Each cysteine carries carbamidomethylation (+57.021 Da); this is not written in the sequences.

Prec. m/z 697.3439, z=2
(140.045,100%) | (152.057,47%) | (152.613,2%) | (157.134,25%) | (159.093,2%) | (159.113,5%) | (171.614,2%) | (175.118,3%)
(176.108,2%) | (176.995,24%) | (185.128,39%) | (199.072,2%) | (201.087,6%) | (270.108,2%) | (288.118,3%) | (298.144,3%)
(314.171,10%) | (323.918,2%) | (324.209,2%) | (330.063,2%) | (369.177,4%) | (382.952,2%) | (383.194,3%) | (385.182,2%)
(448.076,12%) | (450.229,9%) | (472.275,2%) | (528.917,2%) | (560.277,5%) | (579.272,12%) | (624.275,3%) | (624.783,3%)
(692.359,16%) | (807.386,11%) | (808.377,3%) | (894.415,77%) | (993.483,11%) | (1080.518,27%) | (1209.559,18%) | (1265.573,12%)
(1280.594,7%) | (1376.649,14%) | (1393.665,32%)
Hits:
1) IAESVSDIESTSR	high, 99%
Modified residues: none | Molecular formula: C56H96N16O25 | Explained intensity: 49% | Cleavages seen: 10 of 12 | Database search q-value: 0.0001 | From protein: TruB_N domain-containing protein (CELE_Y43B11AR.3, Q9N3X3) | Residues: 35-47 | Protein's organism: Caenorhabditis elegans | Order not fixed by the main ion series: S10-S12
Matched peaks: [(157.134, "a2"), (175.118, "y1"), (185.128, "b2"), (201.087, "internal AE"), (270.108, "internal AES-H2O"), (288.118, "internal AES"), (314.171, "b3"), (383.194, "b4-H2O"), (450.229, "y4"), (579.272, "y5"), (692.359, "y6"), (807.386, "y7"), (894.415, "y8"), (993.483, "y9"), (1080.518, "y10"), (1209.559, "y11"), (1280.594, "y12")]

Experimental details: The sample under study is from Caenorhabditis elegans. Sample conditions: material: whole worm lysate, RNA bait pulldown; time: gravid adult; medium: NGM plates with E. coli HB101. Digestion: trypsin. The peptides were measured on Q Exactive. Fragment m/z values are singly charged equivalents where a charge could be assigned, and as recorded otherwise.